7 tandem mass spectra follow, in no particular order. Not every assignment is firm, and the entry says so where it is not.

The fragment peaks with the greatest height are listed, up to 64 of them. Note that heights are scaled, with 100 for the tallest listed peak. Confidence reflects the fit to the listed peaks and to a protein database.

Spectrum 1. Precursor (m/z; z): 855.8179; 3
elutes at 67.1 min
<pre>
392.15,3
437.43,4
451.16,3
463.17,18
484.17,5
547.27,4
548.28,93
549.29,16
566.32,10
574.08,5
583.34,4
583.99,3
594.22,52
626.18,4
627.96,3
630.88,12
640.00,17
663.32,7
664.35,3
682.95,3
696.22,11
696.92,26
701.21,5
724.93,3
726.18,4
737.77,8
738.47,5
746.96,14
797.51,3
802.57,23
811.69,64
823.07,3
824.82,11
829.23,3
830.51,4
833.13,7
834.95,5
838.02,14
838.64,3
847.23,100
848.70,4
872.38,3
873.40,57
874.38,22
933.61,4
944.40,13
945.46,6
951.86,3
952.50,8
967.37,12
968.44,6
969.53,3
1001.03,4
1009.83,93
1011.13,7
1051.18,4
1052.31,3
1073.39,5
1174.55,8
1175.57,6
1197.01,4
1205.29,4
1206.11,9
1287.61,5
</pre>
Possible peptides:
1. (+304.21)-VAPEEHPTLLTEAPLN(+0.98)PK(+304.21) | 98%
Assignments:
- y1+, 451.16
- b6++, 484.17
- y2+, 548.28
- y2+ isotope, 549.29
- b8++, 583.34
- b9-H2O++, 630.88
- b9++, 640.00
- y3+, 663.32
- y3+ isotope, 664.35
- b10++, 696.22
- b4+, 701.21
- b11-H2O++, 737.77
- b11++, 746.96
- b12-H2O++, 802.57
- b12++, 811.69
- b13-H2O++, 838.02
- b13++, 847.23
- y5+, 873.40
- y5+ isotope, 874.38
- y6+, 944.40
- y6+ isotope, 945.46
- b15++, 951.86
- b6+, 967.37
- b6+ isotope, 968.44
- b16++, 1009.83
- y8+, 1174.55
- y8+ isotope, 1175.57
- y9+, 1287.61

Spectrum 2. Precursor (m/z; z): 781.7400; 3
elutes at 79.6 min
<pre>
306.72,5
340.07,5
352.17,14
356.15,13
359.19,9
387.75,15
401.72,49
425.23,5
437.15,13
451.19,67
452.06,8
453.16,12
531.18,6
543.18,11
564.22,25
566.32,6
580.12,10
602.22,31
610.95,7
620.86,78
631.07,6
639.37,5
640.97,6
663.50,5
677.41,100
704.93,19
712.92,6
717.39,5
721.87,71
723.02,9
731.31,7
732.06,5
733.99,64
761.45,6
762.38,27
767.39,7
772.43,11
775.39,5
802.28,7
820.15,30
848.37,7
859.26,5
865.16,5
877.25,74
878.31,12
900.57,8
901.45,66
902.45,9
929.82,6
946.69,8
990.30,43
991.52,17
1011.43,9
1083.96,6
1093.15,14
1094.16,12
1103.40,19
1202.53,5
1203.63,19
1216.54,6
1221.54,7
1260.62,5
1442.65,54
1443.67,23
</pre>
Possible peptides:
1. (+304.21)-THC(+57.02)VVPELIIGN(+0.98)GYYFR | 95%
Assignments:
- b3++, 352.17
- b4++, 401.72
- b5++, 451.19
- b2+, 543.18
- b7++, 564.22
- b8++, 620.86
- y4-NH3+, 631.07
- b9++, 677.41
- y12-H2O++, 712.92
- y12++, 721.87
- b10++, 733.99
- b11++ or y13-H2O++, 762.38
- y6+, 820.15
- b13++, 848.37
- y7-H2O+, 859.26
- y7+, 877.25
- y7+ isotope, 878.31
- b5+, 901.45
- b5+ isotope, 902.45
- b14++, 929.82
- y8+, 990.30
- b15++, 1011.43
- y9+, 1103.40
- y10+, 1216.54
- y12+, 1442.65
- y12+ isotope, 1443.67

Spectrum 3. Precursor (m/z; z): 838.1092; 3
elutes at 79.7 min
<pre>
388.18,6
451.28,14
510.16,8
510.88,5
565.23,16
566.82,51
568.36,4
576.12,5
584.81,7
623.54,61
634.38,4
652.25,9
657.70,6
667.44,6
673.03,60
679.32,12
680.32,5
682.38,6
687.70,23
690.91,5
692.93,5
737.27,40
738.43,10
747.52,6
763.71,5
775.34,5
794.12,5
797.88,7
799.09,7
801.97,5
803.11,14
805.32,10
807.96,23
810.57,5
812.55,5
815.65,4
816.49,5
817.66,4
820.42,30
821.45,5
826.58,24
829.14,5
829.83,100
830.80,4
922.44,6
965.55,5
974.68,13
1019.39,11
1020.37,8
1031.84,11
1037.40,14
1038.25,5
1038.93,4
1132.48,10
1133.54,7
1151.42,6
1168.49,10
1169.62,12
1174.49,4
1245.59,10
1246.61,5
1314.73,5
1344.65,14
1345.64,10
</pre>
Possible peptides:
1. (+304.21)-K(+100.02)LEDEILVMDDQNNK(+304.21) | 90%
Assignments:
- b3++, 388.18
- y1+, 451.28
- b5++, 510.16
- y2+, 565.23
- b6++, 566.82
- y7++, 584.81
- b7++, 623.54
- y8++, 634.38
- b8++, 673.03
- y3+, 679.32
- y3+ isotope, 680.32
- y9++, 690.91
- b3+, 775.34
- y5+, 922.44
- b13++, 974.68
- b5+, 1019.39
- b14++, 1031.84
- y6+, 1037.40
- y6+ isotope, 1038.25
- b6+, 1132.48
- b6+ isotope, 1133.54
- y7-NH3+, 1151.42
- y7+, 1168.49
- b7+, 1245.59
- b7+ isotope, 1246.61
- b8+, 1344.65
- b8+ isotope, 1345.64

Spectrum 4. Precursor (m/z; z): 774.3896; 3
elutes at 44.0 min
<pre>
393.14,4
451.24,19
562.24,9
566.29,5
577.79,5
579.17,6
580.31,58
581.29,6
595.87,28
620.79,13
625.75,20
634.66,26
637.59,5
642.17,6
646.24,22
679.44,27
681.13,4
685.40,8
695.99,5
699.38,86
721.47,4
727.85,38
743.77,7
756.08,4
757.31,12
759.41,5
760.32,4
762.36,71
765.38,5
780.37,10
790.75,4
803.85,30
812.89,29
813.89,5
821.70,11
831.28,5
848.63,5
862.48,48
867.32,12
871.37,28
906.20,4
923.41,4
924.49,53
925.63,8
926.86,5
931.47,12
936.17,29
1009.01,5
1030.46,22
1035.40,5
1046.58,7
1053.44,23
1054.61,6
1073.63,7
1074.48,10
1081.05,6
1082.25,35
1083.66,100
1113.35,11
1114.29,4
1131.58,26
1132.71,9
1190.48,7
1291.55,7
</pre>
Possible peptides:
1. (+304.21)-SYSC(+57.02)Q(+0.98)VTHEGSTVEK(+304.21) | 95%
Assignments:
- y1+, 451.24
- y2-H2O+, 562.24
- b7++, 566.29
- y2+, 580.31
- y2+ isotope, 581.29
- y8++, 595.87
- b8-H2O++, 625.75
- b8++, 634.66
- b3+, 642.17
- y9++, 646.24
- y3+, 679.44
- y10++, 695.99
- b9++, 699.38
- b10++, 727.85
- y4+, 780.37
- b12-H2O++, 812.89
- b12++, 821.70
- b13-H2O++, 862.48
- b13++, 871.37
- y6+, 924.49
- y6+ isotope, 925.63
- b5+, 931.47
- b14++, 936.17
- b6+, 1030.46
- y7+, 1053.44
- y7+ isotope, 1054.61
- b7+, 1131.58
- b7+ isotope, 1132.71
- y8+, 1190.48
- y9+, 1291.55

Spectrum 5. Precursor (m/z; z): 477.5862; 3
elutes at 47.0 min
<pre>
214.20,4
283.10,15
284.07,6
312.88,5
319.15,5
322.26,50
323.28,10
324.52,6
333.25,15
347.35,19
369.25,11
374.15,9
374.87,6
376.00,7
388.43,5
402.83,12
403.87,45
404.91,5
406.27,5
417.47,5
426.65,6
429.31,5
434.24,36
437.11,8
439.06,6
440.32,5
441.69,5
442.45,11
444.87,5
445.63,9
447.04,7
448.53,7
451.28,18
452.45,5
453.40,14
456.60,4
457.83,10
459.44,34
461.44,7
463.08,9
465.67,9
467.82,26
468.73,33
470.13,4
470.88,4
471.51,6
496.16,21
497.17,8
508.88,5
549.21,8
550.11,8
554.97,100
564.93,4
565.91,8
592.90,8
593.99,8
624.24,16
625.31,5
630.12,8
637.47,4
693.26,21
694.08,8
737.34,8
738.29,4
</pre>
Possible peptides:
1. (+304.21)-C(+57.02)EVLQYSAR isolated at M+1 | 85%
2. another sequence or form | 15%
Assignments:
- y3+, 333.25
- y6++, 369.25
- b4++, 403.87
- a1+, 437.11
- b5++, 467.82
- y4+, 496.16
- y4+ isotope, 497.17
- y5+, 624.24
- y5+ isotope, 625.31
- b3+, 693.26
- b3+ isotope, 694.08
- y6+, 737.34
- y6+ isotope, 738.29

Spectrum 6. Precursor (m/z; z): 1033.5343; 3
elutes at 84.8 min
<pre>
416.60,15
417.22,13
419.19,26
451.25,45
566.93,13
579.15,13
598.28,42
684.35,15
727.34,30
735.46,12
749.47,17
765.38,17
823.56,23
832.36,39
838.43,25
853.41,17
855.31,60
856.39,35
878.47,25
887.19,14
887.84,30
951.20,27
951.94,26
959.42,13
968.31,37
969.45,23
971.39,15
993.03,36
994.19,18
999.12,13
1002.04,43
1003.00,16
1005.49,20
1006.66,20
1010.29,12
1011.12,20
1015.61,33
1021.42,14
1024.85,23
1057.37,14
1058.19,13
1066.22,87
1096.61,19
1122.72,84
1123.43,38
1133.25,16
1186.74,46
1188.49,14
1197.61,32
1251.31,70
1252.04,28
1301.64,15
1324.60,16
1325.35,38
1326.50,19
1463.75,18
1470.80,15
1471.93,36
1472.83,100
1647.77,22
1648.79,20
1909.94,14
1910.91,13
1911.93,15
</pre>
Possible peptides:
1. (+304.21)-RAGGAN(+0.98)SNVFSMFEQTQIQEFK(+304.21) | 65%
2. (+304.21)-RAGGANSN(+0.98)VFSMFEQTQIQEFK(+304.21) | 15%
3. (+304.21)-R(+0.98)AGGANSNVFSMFEQTQIQEFK(+304.21) | 10%
Assignments under the best match:
- b6++, 416.60
- y1+, 451.25
- b9++, 566.93
- y2+, 598.28
- b11++, 684.35
- y3+, 727.34
- b12++, 749.47
- b6+, 832.36
- y4-NH3+, 838.43
- y4+, 855.31
- y4+ isotope, 856.39
- b14-H2O++, 878.47
- b14++, 887.84
- b15++, 951.20
- y5+, 968.31
- y5+ isotope, 969.45
- b16-H2O++, 993.03
- b16++, 1002.04
- a8+, 1005.49
- b17-NH3++ or b17-H2O++, 1057.37
- b17++, 1066.22
- y6+, 1096.61
- b18++, 1122.72
- b19++, 1186.74
- y7+, 1197.61
- b20++, 1251.31
- b21++, 1324.60

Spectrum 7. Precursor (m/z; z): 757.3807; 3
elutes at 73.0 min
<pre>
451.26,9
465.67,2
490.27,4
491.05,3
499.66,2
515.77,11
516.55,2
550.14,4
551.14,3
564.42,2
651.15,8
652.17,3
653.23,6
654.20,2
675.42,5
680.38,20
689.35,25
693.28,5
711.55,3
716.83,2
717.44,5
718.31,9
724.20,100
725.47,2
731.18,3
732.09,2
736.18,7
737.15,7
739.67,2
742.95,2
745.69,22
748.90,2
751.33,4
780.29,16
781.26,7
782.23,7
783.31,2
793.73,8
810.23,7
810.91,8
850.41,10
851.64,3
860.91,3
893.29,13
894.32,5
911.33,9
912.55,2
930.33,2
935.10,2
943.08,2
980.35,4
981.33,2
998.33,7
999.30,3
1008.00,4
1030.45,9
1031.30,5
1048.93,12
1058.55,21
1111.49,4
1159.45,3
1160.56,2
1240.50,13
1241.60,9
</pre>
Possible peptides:
1. (+304.21)-NAYEESLEHLETFK(+100.02)R | 90%
Assignments:
- b2+, 490.27
- y7++, 515.77
- y3+, 550.14
- y4+, 651.15
- y4+ isotope, 652.17
- b3+, 653.23
- b3+ isotope, 654.20
- y10++ or b9-H2O++, 680.38
- b9++, 689.35
- b10++, 745.69
- y5+, 780.29
- y5+ isotope, 781.26
- b12++, 860.91
- y6+ or b5-H2O+, 893.29
- b5+, 911.33
- b6-H2O+, 980.35
- b6+, 998.33
- b6+ isotope, 999.30
- y7+, 1030.45
- y7+ isotope, 1031.30
- b14++, 1048.93
- b7+, 1111.49
- y8+, 1159.45
- y8+ isotope, 1160.56
- b8+, 1240.50
- b8+ isotope, 1241.60

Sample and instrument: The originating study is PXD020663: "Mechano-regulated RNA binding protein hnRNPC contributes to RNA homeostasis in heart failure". The sample was taken from Homo sapiens. The study asks how extracellular matrix remodelling in heart failure changes the RNA-binding protein hnRNPC, its localisation to the sarcomeric Z-disk, and alternative splicing. The proteomics part uses hnRNPC immunoprecipitation and TMT-labelled quantitative proteomics. Digestion enzyme: trypsin. Recorded with CID fragmentation (instrument: Orbitrap Fusion Lumos). Fragment masses are of low resolution, good to about 0.5 m/z.